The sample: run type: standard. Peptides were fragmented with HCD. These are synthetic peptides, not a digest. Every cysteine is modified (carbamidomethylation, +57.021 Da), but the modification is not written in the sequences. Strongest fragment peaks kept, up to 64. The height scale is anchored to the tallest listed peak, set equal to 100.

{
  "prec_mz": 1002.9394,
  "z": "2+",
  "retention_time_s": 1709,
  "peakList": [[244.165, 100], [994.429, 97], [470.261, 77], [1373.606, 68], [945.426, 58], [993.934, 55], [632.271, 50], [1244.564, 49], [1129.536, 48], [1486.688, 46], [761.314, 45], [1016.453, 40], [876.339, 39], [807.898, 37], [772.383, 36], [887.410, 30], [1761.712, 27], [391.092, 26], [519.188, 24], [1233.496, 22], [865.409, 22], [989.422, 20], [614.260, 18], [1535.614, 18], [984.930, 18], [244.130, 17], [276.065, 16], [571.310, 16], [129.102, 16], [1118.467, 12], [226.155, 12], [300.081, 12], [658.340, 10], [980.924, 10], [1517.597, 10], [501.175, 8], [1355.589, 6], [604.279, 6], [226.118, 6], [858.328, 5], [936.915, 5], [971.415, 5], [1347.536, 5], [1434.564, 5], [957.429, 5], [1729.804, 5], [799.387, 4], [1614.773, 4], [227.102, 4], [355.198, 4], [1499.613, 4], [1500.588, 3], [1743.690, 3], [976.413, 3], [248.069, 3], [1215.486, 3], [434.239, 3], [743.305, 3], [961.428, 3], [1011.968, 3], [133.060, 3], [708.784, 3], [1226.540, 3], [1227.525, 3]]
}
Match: DCDKLEDLEDNSTPEPK (very strong)
Formula: C81H129N21O36S; Precursor error: +0.6 ppm; Share of listed intensity explained: 94%; Bond coverage: 14 of 16; Precursor neutral mass: 2003.864 Da; Order not shown by the fragments: P14-E15, P16-K17
Explained peaks: {"129.10": "y1-H2O", "226.16": "y2-H2O", "227.10": "int PE", "244.13": "int DK", "244.17": "y2", "248.07": "a2", "276.07": "b2", "355.20": "y3-H2O", "391.09": "b3", "470.26": "y4", "501.18": "b4-H2O", "519.19": "b4", "571.31": "y5", "604.28": "a5", "614.26": "b5-H2O", "632.27": "b5", "658.34": "y6", "708.78": "b12-H2O++", "743.31": "b6-H2O", "761.31": "b6", "772.38": "y7", "799.39": "y14-NH3++", "807.90": "y14++", "858.33": "b7-H2O", "865.41": "y15++", "876.34": "b7", "887.41": "y8", "936.92": "y16-NH3++", "945.43": "y16++", "961.43": "a8", "971.42": "b8-H2O", "989.42": "b8", "993.93": "precursor-H2O++", "994.43": "precursor-NH3++", "1016.45": "y9", "1118.47": "b9", "1129.54": "y10", "1215.49": "b10-H2O", "1233.50": "b10", "1244.56": "y11", "1347.54": "b11", "1355.59": "y12-H2O", "1373.61": "y12", "1434.56": "b12", "1486.69": "y13", "1517.60": "b13-H2O", "1535.61": "b13", "1614.77": "y14", "1729.80": "y15", "1743.69": "b15-H2O", "1761.71": "b15"}